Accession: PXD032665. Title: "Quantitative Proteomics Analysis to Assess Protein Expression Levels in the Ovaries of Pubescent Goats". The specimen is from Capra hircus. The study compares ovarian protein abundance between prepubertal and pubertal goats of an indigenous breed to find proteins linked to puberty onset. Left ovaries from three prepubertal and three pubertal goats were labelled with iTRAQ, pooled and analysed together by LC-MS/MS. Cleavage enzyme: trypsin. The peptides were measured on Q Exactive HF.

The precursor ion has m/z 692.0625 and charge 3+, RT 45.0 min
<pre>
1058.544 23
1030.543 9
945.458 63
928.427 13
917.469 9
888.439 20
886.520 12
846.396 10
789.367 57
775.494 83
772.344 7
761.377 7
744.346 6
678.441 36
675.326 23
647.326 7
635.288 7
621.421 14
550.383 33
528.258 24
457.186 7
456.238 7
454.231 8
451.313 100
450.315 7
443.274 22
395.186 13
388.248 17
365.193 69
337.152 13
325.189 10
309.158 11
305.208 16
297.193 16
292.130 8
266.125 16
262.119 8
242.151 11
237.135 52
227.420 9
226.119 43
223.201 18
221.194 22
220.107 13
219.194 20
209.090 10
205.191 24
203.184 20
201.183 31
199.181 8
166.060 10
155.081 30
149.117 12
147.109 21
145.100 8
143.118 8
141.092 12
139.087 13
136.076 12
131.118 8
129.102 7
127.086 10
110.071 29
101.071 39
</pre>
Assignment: VHQYFNVGLIQPGAVK[+304.2054]
Assignment confidence: near certain
Other contenders: none
Mods: an iTRAQ 8-plex tag on K16
Precursor error: -1.0 ppm
Intensity explained: 69%
Bonds covered: 13 of 15
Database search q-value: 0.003
Observed mass: 2073.166 Da
Order taken from the database: V1-H2, I10-Q11
Interpreted peaks:
<pre>
1058.544 23 b9
1030.543 9 a9
945.458 63 b8
928.427 13 b8-17
917.469 9 ?
888.439 20 b7
886.520 12 y6-17
846.396 10 ?
789.367 57 b6
775.494 83 y5
772.344 7 b6-17
761.377 7 a6
744.346 6 ?
678.441 36 y4
675.326 23 b5
647.326 7 a5
635.288 7 ?
621.421 14 y3
550.383 33 y2
528.258 24 b4
457.186 7 ?
456.238 7 ?
454.231 8 ?
451.313 100 y1
450.315 7 ?
443.274 22 ?
395.186 13 b6^2+
388.248 17 y5^2+
365.193 69 b3
337.152 13 ?
325.189 10 int(PGAV)
309.158 11 ?
305.208 16 ?
297.193 16 ?
292.130 8 int(QY)
266.125 16 int(HQ)
262.119 8 int(FN)
242.151 11 int(IQ)
237.135 52 b2
227.420 9 ?
226.119 43 int(QP)
223.201 18 ?
221.194 22 ?
220.107 13 ?
219.194 20 ?
209.090 10 ?
205.191 24 ?
203.184 20 ?
201.183 31 ?
199.181 8 ?
166.060 10 ?
155.081 30 int(PG)
149.117 12 ?
147.109 21 ?
145.100 8 ?
143.118 8 ?
141.092 12 ?
139.087 13 ?
136.076 12 immonium Y
131.118 8 ?
129.102 7 ?
127.086 10 int(PG-28)
110.071 29 immonium H
101.071 39 immonium Q
</pre>